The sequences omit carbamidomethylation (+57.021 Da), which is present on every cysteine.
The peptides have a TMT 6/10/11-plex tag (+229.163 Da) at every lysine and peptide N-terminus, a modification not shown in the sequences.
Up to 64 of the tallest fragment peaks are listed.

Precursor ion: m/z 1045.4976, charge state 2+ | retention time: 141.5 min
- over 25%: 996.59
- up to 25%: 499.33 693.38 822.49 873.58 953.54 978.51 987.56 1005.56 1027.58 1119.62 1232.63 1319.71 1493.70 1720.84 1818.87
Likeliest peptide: TVS[+79.9663]SSSLPSLEEYEPR
Conf.: leaning
Other contenders: T[+79.9663]VSSSSLPSLEEYEPR (doubtful)
Precursor neutral mass: 2088.981 Da
What each peak is, assuming the first: 499.33 = b3-H3PO4, 693.38 = y5, 822.49 = y6, 873.58 = b7-H3PO4, 953.54 = b7-H2O, 996.59 = prec-H3PO4++, 1005.56 = y8-NH3, 1119.62 = y9, 1232.63 = y10, 1319.71 = y11, 1493.70 = y13, 1720.84 = b14-H3PO4, 1818.87 = b14

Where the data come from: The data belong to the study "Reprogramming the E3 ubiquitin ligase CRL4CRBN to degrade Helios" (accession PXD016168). The sample is from Homo sapiens. The enzyme used for digestion was trypsin. MS/MS on Orbitrap Fusion Lumos, fragmentation by CID. Fragment tolerance: 0.5 m/z.